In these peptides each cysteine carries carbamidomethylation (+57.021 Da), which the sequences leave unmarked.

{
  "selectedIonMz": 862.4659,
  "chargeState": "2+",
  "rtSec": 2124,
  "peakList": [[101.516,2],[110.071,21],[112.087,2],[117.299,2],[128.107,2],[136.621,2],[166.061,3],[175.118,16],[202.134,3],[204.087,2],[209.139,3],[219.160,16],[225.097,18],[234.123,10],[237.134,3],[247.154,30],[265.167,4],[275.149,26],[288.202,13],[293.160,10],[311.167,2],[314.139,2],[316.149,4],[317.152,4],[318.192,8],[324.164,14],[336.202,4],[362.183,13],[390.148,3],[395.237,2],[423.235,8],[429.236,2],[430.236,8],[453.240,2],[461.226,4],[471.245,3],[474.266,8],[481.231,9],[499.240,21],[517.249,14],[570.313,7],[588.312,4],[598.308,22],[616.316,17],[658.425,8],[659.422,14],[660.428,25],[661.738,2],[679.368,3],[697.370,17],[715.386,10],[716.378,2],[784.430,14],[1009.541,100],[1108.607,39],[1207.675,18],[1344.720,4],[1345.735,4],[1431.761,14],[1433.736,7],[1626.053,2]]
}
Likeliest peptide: (ac)-LHSHVVPQPVNGEIR 0.80
Measured neutral mass: 1722.917 Da
What each peak is:
110.07: immonium H
112.09: immonium R-NH3
128.11: a1
175.12: y1
209.14: internal-HV-CO
225.10: internal-HS
237.13: internal-HV
265.17: a2
275.15: b2-H2O
288.20: y2
293.16: b2
311.17: internal-PVN
324.16: internal-SHV
336.20: internal-HVV
362.18: b3-H2O
423.24: internal-SHVV
461.23: internal-HSHV
474.27: y4
499.24: b4-H2O
517.25: b4
588.31: y5
598.31: b5-H2O
616.32: b5
697.37: b6-H2O
715.39: b6
716.38: y13^2+
784.43: y7
1009.54: y9
1108.61: y10
1207.68: y11
1344.72: y12
1345.74: y12 iso1
1431.76: y13

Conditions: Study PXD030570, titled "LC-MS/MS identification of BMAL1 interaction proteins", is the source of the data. The sample is from Homo sapiens. The digest was prepared with trypsin. The instrument in this experiment was Q Exactive; ions were fragmented by HCD.